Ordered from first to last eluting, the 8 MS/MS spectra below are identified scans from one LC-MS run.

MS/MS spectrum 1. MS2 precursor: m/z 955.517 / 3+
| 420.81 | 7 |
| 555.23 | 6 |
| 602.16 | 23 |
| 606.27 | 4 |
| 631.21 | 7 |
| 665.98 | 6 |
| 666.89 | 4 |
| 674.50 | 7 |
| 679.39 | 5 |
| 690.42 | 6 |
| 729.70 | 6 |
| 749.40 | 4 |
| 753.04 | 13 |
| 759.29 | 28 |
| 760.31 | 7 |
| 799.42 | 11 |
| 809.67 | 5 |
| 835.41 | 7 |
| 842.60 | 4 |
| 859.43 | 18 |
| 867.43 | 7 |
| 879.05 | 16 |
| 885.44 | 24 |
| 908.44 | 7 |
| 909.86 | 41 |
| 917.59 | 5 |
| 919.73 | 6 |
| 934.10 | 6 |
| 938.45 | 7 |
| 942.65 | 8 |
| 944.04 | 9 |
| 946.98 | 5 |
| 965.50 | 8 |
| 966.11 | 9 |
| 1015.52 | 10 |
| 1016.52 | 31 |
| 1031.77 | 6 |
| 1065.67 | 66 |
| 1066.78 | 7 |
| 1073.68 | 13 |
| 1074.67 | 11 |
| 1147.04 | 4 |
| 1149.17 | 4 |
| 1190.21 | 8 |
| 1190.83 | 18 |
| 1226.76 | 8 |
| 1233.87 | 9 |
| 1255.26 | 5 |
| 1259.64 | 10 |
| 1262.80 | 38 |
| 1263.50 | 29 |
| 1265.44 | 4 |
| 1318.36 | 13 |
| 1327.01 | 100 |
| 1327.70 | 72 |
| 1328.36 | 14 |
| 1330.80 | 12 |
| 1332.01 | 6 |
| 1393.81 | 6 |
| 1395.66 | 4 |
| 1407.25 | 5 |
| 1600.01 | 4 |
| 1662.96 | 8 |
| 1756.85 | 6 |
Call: VIEGSSYVTIVTVGEAGEPHPIIVGNVK - highly likely, 90%
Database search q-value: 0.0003
Assigned peaks: 1073.68: y10+, 602.16: y11++, 1259.64: y12+, 1330.80: y13+, 665.98: y13++, 859.43: y17++, 606.27: y18+++, 1015.52: y20++, 1190.21: y23++, 1233.87: y24++, 1327.01: y26++, 835.41: b8+, 1662.96: b17+, 799.42: y16-H2O++, 879.05: y26-H2O+++, 555.23: b6-H2O+, 1074.67: y10+ 13C

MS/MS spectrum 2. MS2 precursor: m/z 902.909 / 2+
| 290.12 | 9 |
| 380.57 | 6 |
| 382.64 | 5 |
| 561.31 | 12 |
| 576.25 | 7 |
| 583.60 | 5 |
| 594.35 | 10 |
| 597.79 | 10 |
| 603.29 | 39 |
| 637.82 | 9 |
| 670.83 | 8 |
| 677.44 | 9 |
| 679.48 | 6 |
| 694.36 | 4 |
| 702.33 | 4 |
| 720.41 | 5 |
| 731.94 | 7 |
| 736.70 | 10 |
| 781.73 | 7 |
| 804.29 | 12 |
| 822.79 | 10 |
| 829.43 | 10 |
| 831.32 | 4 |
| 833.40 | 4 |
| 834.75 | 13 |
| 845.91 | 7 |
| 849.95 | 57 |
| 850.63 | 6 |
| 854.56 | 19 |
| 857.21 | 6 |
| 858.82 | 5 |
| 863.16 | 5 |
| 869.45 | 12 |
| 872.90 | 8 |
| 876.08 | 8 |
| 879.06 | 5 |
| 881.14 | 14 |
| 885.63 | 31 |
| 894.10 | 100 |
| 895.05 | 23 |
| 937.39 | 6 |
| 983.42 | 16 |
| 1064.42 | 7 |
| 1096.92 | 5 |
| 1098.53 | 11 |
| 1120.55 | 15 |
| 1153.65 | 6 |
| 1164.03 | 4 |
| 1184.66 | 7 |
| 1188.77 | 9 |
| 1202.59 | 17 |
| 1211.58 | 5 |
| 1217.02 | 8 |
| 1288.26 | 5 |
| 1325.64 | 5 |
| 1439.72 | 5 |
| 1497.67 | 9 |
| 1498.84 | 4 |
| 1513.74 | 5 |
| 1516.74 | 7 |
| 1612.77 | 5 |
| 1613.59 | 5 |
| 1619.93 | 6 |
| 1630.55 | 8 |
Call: EHVDILDENHPTDDR - almost certain, 99%
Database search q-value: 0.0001
Assigned peaks: 290.12: y2+, 603.29: y5+, 854.56: y7+, 983.42: y8+, 1098.53: y9+, 1211.58: y10+, 1439.72: y12+, 720.41: y12++, 594.35: b5+, 1202.59: b10+, 829.43: y14-H2O++, 576.25: b5-H2O+, 804.29: b7-H2O+, 1184.66: b10-H2O+, 1497.67: b13-H2O+, 1612.77: b14-H2O+, 679.48: a6+, 894.10: prec-H2O++, 1613.59: b14-H2O+ 13C

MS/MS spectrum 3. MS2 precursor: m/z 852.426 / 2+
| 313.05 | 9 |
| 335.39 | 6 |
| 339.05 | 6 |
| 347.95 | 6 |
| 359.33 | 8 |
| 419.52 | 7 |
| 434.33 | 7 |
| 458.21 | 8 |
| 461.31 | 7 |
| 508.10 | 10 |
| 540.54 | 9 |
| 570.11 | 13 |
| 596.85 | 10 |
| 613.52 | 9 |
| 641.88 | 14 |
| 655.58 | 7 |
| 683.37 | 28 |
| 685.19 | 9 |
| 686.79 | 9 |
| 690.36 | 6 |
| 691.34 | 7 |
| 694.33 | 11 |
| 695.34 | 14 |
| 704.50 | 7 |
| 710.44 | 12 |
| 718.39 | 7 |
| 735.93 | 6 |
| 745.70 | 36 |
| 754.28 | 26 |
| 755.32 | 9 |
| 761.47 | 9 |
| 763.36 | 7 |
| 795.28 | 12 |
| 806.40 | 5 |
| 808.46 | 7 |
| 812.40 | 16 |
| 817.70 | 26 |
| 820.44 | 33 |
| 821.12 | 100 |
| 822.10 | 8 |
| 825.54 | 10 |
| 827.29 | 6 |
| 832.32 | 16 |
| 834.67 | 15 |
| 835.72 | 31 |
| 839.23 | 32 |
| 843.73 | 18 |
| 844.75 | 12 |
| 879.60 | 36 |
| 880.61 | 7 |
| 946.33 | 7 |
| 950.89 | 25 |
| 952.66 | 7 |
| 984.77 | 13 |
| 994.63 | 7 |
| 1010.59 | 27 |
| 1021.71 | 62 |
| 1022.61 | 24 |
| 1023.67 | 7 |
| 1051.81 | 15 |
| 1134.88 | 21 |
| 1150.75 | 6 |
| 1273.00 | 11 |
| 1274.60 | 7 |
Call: DVAM[Oxidation]HIAAANPTYVSK - almost certain, 99%
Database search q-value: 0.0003
Assigned peaks: 694.33: y6+, 808.46: y7+, 879.60: y8+, 1021.71: y10+, 1134.88: y11+, 745.70: y14++, 795.28: y15++, 570.11: b5+, 683.37: b6+, 754.28: b7+, 825.54: b8+, 1010.59: b10+, 655.58: a6+, 843.73: prec-H2O++, 755.32: b7+ 13C, 880.61: y8+ 13C, 1022.61: y10+ 13C

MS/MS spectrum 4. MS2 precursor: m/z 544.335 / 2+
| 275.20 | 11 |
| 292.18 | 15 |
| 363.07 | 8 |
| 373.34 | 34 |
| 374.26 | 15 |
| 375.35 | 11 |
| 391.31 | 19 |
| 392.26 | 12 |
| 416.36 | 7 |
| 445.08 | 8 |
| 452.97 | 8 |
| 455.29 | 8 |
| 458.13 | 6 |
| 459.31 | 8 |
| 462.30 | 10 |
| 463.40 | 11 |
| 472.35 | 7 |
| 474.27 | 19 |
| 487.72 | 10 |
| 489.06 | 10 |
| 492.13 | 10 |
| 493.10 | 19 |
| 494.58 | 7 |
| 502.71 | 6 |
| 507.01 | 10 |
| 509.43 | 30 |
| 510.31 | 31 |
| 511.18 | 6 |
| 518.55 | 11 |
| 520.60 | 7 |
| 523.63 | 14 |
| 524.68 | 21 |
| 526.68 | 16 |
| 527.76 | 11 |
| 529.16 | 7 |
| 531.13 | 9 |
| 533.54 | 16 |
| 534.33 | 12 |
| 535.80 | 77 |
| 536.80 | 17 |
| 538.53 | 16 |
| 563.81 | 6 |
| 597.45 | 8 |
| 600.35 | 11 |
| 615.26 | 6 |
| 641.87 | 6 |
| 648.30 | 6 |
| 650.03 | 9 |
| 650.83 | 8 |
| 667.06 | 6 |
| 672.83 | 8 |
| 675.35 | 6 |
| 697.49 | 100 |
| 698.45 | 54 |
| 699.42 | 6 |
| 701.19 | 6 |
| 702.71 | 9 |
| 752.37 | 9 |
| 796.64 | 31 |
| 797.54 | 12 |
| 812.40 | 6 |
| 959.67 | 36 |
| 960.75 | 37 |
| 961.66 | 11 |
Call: KYVPAIGALR - almost certain, 99%
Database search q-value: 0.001
Assigned peaks: 416.36: y4+, 600.35: y6+, 697.49: y7+, 796.64: y8+, 959.67: y9+, 292.18: b2+, 391.31: b3+, 275.20: b2-NH3+, 373.34: b3-H2O+, 535.80: prec-H2O++, 698.45: y7+ 13C, 797.54: y8+ 13C

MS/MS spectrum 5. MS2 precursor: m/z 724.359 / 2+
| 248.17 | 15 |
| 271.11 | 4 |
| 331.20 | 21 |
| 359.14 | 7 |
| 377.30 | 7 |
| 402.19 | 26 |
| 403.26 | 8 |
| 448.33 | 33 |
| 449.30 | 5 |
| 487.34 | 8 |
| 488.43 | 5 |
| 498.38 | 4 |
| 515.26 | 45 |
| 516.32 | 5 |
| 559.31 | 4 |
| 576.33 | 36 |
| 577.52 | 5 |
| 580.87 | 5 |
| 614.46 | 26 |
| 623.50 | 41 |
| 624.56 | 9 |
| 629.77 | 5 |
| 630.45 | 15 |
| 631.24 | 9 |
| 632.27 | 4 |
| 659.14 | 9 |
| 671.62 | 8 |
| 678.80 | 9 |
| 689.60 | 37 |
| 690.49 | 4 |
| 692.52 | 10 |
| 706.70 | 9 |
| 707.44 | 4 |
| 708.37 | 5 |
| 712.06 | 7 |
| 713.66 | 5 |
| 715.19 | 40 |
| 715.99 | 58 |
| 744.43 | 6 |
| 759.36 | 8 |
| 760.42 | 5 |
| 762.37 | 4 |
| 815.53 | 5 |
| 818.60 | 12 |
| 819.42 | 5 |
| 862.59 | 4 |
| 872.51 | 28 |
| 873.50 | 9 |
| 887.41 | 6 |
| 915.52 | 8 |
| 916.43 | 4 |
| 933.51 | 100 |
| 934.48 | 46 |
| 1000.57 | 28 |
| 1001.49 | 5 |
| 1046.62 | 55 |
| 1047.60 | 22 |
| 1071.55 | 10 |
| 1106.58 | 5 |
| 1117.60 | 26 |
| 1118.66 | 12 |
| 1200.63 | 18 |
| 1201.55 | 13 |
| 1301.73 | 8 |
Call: MAQAIDEIQAETK - almost certain, 99%
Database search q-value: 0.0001
Assigned peaks: 248.17: y2+, 377.30: y3+, 448.33: y4+, 576.33: y5+, 689.60: y6+, 818.60: y7+, 933.51: y8+, 1046.62: y9+, 1117.60: y10+, 623.50: y11++, 659.14: y12++, 331.20: b3+, 402.19: b4+, 515.26: b5+, 630.45: b6+, 759.36: b7+, 872.51: b8+, 1000.57: b9+, 1071.55: b10+, 1200.63: b11+, 1301.73: b12+, 915.52: y8-H2O+, 614.46: y11-H2O++, 498.38: b5-NH3+, 487.34: a5+, 715.19: prec-H2O++, 403.26: b4+ 13C, 449.30: y4+ 13C, 516.32: b5+ 13C, 577.52: y5+ 13C, 690.49: y6+ 13C, 760.42: b7+ 13C, 819.42: y7+ 13C, 873.50: b8+ 13C, 934.48: y8+ 13C, 1001.49: b9+ 13C, 1047.60: y9+ 13C, 1118.66: y10+ 13C, 1201.55: b11+ 13C

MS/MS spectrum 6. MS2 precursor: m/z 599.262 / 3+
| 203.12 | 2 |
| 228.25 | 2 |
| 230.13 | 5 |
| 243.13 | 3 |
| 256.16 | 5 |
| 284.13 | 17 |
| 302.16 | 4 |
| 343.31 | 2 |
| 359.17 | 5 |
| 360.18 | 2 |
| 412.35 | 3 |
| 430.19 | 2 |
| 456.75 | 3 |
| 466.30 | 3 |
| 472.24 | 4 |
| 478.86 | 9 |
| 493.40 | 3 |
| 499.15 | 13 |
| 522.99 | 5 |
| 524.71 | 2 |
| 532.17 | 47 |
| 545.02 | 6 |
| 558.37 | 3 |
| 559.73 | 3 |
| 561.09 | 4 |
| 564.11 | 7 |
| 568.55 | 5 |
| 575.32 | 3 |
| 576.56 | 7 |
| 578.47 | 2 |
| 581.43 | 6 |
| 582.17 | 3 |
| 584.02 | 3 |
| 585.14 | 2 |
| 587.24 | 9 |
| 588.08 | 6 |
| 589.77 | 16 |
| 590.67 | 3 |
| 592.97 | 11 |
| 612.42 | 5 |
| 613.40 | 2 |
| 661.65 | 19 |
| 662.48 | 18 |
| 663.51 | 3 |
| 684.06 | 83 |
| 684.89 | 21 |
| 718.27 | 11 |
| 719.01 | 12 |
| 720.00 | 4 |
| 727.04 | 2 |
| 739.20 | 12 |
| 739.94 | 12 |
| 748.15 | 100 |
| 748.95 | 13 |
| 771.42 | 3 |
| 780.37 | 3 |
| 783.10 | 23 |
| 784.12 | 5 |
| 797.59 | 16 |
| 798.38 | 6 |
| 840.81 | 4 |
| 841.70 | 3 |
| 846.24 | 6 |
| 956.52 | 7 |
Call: DSVQYDMDASAFGHPR - almost certain, 99%
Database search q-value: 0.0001
Assigned peaks: 466.30: y4+, 771.42: y7+, 684.06: y12++, 748.15: y13++, 499.15: y13+++, 797.59: y14++, 532.17: y14+++, 203.12: b2+, 302.16: b3+, 430.19: b4+, 284.13: b3-H2O+

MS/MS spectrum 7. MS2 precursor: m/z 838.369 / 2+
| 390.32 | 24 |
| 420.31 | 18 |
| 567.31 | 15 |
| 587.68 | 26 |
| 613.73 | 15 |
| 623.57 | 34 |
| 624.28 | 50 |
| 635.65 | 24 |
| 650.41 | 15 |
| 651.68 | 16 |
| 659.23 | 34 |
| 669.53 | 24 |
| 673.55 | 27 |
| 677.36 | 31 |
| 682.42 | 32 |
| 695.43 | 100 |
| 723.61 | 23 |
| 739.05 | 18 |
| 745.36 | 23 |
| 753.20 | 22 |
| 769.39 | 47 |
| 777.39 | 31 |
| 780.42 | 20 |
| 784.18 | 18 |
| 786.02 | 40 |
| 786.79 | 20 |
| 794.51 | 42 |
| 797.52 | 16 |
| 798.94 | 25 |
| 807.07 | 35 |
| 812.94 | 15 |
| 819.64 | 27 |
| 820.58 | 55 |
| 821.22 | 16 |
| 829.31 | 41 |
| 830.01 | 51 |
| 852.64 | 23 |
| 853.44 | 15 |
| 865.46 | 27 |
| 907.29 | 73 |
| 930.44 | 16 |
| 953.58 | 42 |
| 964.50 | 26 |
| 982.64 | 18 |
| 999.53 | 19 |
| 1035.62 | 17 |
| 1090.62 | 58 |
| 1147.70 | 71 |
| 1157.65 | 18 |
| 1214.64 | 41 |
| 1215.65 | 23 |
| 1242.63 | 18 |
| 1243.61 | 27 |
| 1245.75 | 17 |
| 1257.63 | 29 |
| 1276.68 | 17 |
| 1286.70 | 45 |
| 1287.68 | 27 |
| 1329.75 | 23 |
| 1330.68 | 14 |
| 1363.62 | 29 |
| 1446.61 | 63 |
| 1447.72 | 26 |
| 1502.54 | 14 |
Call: SC[Carbamidomethyl]VDGGFTSVM[Oxidation]IDGSK - highly likely, 90%
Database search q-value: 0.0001
Assigned peaks: 852.64: y8+, 953.58: y9+, 1157.65: y11+, 1214.64: y12+, 1329.75: y13+, 829.31: prec-H2O++, 1215.65: y12+ 13C, 1330.68: y13+ 13C

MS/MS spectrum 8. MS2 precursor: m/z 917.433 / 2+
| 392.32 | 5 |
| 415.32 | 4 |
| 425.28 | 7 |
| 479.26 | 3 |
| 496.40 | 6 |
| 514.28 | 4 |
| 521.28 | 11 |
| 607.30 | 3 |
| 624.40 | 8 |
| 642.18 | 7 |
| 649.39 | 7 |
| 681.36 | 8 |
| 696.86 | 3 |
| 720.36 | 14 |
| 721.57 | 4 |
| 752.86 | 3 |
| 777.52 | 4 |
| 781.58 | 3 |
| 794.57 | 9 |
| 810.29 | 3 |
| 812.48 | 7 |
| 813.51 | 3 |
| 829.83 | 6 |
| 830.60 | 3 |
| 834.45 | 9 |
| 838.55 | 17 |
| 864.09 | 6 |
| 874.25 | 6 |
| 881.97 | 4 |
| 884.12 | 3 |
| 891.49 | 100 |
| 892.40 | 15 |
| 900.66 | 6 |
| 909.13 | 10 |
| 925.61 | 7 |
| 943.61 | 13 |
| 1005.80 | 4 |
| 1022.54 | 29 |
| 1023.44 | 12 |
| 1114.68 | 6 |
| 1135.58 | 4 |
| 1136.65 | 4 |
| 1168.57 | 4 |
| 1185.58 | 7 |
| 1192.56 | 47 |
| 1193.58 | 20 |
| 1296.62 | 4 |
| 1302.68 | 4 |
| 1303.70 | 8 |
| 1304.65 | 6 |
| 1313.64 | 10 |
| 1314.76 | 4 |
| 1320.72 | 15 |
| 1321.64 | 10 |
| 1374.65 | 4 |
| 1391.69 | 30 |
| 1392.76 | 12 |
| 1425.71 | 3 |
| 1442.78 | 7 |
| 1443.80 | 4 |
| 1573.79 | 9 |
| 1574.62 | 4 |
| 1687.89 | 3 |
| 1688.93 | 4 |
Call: SAGGGIAQGLMGNAQEMNK - almost certain, 99%
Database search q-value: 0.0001
Assigned peaks: 392.32: y3+, 521.28: y4+, 649.39: y5+, 720.36: y6+, 834.45: y7+, 891.49: y8+, 1022.54: y9+, 1135.58: y10+, 1192.56: y11+, 1320.72: y12+, 1391.69: y13+, 752.86: y14++, 781.58: y15++, 838.55: y17++, 514.28: b7+, 812.48: b10+, 943.61: b11+, 1114.68: b13+, 1185.58: b14+, 1313.64: b15+, 1442.78: b16+, 1573.79: b17+, 1687.89: b18+, 1302.68: y12-H2O+, 1303.70: y12-NH3+, 1374.65: y13-NH3+, 425.28: b6-H2O+, 496.40: b7-H2O+, 624.40: b8-H2O+, 681.36: b9-H2O+, 794.57: b10-H2O+, 925.61: b11-H2O+, 1168.57: b14-NH3+, 1296.62: b15-NH3+, 1425.71: b16-NH3+, 415.32: a6+, 813.51: b10+ 13C, 892.40: y8+ 13C, 1023.44: y9+ 13C, 1193.58: y11+ 13C, 1304.65: y12-NH3+ 13C, 1314.76: b15+ 13C, 1321.64: y12+ 13C, 1392.76: y13+ 13C, 1443.80: b16+ 13C, 1574.62: b17+ 13C, 1688.93: b18+ 13C

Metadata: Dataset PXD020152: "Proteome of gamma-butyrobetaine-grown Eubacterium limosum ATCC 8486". Species sampled: Eubacterium limosum. The peptides come from proteins digested with trypsin. Data acquired on Orbitrap Fusion. Expect fragment mass errors of up to 0.5 m/z.